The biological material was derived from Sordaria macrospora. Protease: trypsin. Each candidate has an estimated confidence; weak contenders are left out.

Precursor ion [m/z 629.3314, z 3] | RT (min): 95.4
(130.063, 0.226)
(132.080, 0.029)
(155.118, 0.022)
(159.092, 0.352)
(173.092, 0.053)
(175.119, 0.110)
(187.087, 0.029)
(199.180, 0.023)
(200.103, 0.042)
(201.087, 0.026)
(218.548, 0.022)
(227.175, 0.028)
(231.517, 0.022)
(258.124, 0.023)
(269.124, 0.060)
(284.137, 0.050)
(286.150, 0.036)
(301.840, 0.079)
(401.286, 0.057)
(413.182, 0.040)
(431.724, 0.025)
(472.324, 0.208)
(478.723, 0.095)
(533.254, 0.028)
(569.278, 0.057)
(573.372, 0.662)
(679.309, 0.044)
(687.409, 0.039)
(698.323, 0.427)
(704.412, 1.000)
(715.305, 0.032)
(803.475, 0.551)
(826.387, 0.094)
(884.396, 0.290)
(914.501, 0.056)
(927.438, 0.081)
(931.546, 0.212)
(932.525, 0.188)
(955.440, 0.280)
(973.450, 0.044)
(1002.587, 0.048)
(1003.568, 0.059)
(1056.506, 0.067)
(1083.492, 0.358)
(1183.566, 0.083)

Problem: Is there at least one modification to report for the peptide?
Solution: None to report.

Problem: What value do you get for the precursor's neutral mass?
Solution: Mass (neutral) 1884.972 Da, computed as (m/z − 1.00728) × 3.

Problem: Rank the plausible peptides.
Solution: ERPWEWAQVMTALLR [99%]

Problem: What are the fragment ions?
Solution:
- W immonium, 159.092
- internal TA, 173.092
- y1, 175.119
- internal LL-CO, 199.180
- internal AQ, 200.103
- internal LL, 227.175
- internal WA, 258.124
- b2-NH3, 269.124
- internal PW, 284.137
- b2, 286.150
- y3, 401.286
- internal PWE, 413.182
- y4, 472.324
- b8-H2O(2+), 533.254
- b4, 569.278
- y5, 573.372
- b5, 698.323
- y6, 704.412
- y7, 803.475
- b6, 884.396
- y8-NH3, 914.501
- y8, 931.546
- b7, 955.440
- y9, 1002.587
- b8, 1083.492

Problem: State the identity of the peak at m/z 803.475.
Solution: Identity of m/z 803.475: y7 - the last 7 residues (VMTALLR), charge 1+.

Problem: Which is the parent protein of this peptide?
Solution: GH18 domain-containing protein (SMACR_12618, A0A8S8ZSP3), residues 281 to 295.

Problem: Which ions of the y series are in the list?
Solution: y1, y3, y4, y5, y6, y7, y8 and y9.